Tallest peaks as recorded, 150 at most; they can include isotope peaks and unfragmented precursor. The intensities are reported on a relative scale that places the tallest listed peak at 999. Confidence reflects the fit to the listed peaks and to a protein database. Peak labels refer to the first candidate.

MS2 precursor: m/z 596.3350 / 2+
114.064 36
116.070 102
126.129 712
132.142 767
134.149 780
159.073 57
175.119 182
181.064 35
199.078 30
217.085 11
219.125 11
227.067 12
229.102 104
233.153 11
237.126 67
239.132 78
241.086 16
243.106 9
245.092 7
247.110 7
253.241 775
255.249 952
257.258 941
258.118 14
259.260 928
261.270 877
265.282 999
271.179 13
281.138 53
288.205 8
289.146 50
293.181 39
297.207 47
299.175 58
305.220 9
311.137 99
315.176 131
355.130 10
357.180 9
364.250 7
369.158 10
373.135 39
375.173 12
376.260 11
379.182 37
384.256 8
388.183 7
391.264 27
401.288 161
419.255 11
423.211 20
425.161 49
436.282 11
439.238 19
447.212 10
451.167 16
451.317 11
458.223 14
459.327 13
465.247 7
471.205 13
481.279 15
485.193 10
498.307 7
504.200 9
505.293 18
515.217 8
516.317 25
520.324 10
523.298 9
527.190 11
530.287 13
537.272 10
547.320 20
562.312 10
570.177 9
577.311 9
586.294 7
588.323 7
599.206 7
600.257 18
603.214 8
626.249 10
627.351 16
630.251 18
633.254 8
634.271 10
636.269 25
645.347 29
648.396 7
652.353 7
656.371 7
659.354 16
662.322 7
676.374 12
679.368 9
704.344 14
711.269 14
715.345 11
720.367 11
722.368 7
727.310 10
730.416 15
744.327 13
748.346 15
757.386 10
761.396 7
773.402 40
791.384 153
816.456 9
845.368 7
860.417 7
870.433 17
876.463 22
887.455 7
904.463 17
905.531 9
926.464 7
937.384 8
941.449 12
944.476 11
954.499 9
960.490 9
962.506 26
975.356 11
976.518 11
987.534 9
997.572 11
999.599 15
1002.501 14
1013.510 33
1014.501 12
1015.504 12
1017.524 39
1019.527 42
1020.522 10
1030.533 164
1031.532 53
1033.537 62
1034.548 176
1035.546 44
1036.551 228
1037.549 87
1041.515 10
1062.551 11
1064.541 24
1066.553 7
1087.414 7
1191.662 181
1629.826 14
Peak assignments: 175.119 -> y1+ +R, 288.205 -> y2+ +L, 401.288 -> y3+ +L, 516.317 -> y4+ +D, 645.347 -> y5+ +E, 773.402 -> y6+ +Q, 419.255 -> b1+ +[+304.2071]-N, 547.320 -> b2+ +Q, 791.384 -> b4+ +ED, 904.463 -> b5+ +L, 271.179 -> y2-NH3+, 384.256 -> y3-NH3+, 498.307 -> y4-H2O+, 627.351 -> y5-H2O+, 530.287 -> b2-NH3+, 887.455 -> b5-NH3+, 391.264 -> a1+, 1191.662 -> precursor+, 126.129 -> tag reporter, 132.142 -> tag reporter, 134.149 -> tag reporter
Candidate: [+304.2071]-NQEDLLR, 90%
Mods: a TMTpro tag on the N-terminus; Theoretical neutral mass: 1190.6580 Da; Mass error: -2.1 ppm; Cleavages seen: 6 of 6; From protein: Diphthine--ammonia ligase (Dph6, G3H5P7)

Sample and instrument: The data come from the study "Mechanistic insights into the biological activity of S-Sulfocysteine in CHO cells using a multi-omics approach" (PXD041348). Organism of origin: Cricetulus griseus. Sample conditions: run type: fraction series; strain: CHO-K1 GS; material: cells; extract: tryptic peptides, high pH reversed-phase fraction; fraction: fraction 1. The protease used was trypsin. Acquired on timsTOF Pro.